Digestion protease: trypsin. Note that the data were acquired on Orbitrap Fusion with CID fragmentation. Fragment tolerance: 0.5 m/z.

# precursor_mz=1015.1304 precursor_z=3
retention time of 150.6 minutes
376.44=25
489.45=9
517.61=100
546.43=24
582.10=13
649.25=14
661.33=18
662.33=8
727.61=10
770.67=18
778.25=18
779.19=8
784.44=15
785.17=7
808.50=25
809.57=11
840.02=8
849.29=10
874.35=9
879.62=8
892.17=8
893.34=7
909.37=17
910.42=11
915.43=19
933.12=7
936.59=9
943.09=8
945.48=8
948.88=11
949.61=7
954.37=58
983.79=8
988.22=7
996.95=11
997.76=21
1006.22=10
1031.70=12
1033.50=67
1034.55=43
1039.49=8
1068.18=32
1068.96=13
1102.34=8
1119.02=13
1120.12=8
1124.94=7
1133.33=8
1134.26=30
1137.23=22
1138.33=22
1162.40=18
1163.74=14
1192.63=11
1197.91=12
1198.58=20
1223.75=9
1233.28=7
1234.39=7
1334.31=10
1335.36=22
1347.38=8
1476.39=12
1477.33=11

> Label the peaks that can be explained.
376.44 -> y1 | 489.45 -> y2 | 546.43 -> y3 | 661.33 -> y4 | 808.50 -> y5 | 879.62 -> y6 | 936.59 -> y7 | 1033.50 -> y8 | 517.61 -> y8++ | 1162.40 -> y9 | 582.10 -> y9++ | 727.61 -> y12++ | 784.44 -> y13++ | 849.29 -> y14++ | 954.37 -> y16++ | 1039.49 -> y18++ | 1068.18 -> y19++ | 1197.91 -> y21++ | 649.25 -> b5 | 778.25 -> b6 | 909.37 -> b7 | 1137.23 -> b10 | 1234.39 -> b11 | 1347.38 -> b12 | 996.95 -> b18-H2O++ | 1006.22 -> b18++ or b9-NH3 | 662.33 -> y4 M+1 | 779.19 -> b6 M+1 | 809.57 -> y5 M+1 | 910.42 -> b7 M+1 | 1034.55 -> y8 M+1

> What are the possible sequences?
NM[Oxidation]NC[Carbamidomethyl]IEMGGNPLENSGFEPGAFDGLK[TMT6plex]
Assignment confidence: very high
Also possible: none found